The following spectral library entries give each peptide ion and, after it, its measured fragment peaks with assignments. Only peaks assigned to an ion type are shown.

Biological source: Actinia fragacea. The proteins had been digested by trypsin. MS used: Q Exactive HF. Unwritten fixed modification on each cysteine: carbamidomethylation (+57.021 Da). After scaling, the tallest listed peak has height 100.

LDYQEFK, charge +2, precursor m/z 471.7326
101.0708 [25%] <Q immonium>
102.0548 [21%] <E immonium>
120.0804 [68%] <F immonium>
129.1017 [52%] <y1-18>
130.0856 [18%] <y1-17>
136.0750 [82%] <Y immonium>
147.1120 [38%] <y1>
201.1222 [100%] <a2>
229.1170 [70%] <b2>
276.1687 [6%] <y2-18>
294.1795 [45%] <y2>
405.2104 [26%] <y3-18>
407.1530 [16%] <internal-DYQ>
421.1693 [21%] <internal-YQE>
423.2214 [24%] <y3>
533.2703 [8%] <y4-18>
534.2510 [20%] <y4-17>
536.1949 [17%] <internal-DYQE>
551.2792 [16%] <y4>
714.3394 [61%] <y5>
811.3536 [6%] <y6-18>
812.3420 [6%] <y6-17>
829.3659 [85%] <y6>
Posterior probability: 0.99

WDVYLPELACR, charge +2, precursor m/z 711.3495
136.0751 [10%] <Y immonium>
157.1329 [2%] <internal-LA-28>
159.0909 [26%] <W immonium>
175.1184 [5%] <y1>
183.1483 [2%] <internal-LP-28>
185.1277 [3%] <internal-LA>
211.1433 [3%] <internal-LP>
215.1011 [2%] <internal-DV>
215.1392 [2%] <internal-EL-28>
227.1014 [6%] <internal-PE>
235.1430 [5%] <internal-VY-28>
243.1321 [2%] <internal-EL>
249.1589 [3%] <internal-YL-28>
263.1382 [7%] <internal-VY>
277.1539 [4%] <internal-YL>
302.1120 [48%] <b2>
318.1238 [2%] <y2-17>
340.1856 [3%] <internal-LPE>
373.1836 [4%] <y6^2>
378.1642 [7%] <internal-DVY>
401.1799 [20%] <b3>
406.1839 [5%] <y3>
519.2681 [10%] <y4>
536.2472 [3%] <a4>
564.2469 [3%] <b4>
648.3101 [4%] <y5>
728.3376 [4%] <y6-17>
745.3616 [100%] <y6>
858.4457 [30%] <y7>
1021.5082 [35%] <y8>
1120.5760 [14%] <y9>
1235.6013 [10%] <y10>
Posterior probability: 0.99